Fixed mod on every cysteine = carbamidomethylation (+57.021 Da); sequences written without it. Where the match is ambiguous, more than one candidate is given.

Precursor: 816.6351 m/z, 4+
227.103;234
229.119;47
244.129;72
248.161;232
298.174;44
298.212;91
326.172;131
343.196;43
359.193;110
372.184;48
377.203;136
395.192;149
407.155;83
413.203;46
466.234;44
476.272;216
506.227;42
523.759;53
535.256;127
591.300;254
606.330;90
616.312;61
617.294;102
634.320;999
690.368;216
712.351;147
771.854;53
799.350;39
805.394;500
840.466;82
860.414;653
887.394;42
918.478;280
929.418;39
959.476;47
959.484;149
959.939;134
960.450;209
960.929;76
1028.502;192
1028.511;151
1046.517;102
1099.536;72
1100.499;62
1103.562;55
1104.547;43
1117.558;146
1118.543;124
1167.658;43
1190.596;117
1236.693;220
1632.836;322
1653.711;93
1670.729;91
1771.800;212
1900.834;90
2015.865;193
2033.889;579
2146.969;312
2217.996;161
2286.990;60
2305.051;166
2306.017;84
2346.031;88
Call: KDQYVPEVSALDFTQNSESGQLDVDVETK + a sodium ion in place of a proton (+21.982 Da) (site open)
Match probability: 0.90
Other candidates: none found
Organism: Verticillium dahliae
Assignments: b5 at 634.32; b7 at 860.41; y18 at 2033.89; y7 at 805.39; y19 at 2146.97; y8 at 918.48; y5 at 591.30; b2-NH3 at 227.10; y2 at 248.16; y4 at 476.27; y6 at 690.37; y16 at 1771.80; y18-H2O at 2015.87; b9-H2O at 1028.50; y21 at 2305.05; b20 at 2218.00; b8 at 959.48; b10 at 1117.56; y3 at 377.20; y17 2+ at 959.94; internal VPE at 326.17; b4 at 535.26; y11 at 1190.60; y3-H2O at 359.19; b5-NH3 at 617.29; b9 at 1046.52; y15-NH3 at 1653.71; b21 at 2346.03; internal DQY at 407.16; b2 at 244.13; b10-H2O at 1099.54; b20-H2O 2+ at 1100.50; b5-H2O at 616.31; y10 at 1103.56; y14 2+ at 771.85; b9 2+ at 523.76; b3 at 372.18; internal EV at 229.12; internal PEVS at 413.20; internal DQYV at 506.23

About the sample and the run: Derived from Verticillium dahliae JR2. The study tests whether the clock proteins Frq and Frh of the plant pathogenic fungus Verticillium dahliae form a complex, and whether this depends on arginine 806 of Frh. GFP pull-downs from strains expressing Frh-GFP or Frh(R806H)-GFP were compared with a wild-type control carrying free GFP, in three biological replicates. Sample conditions: strain: JR2; material: mycelium; medium: simulated xylem medium; time: 2 days; extract: GFP pull-down eluate. The protease used was trypsin. Analysis was carried out on Q Exactive HF. Charge deconvolution was applied to those fragments whose charge was readable.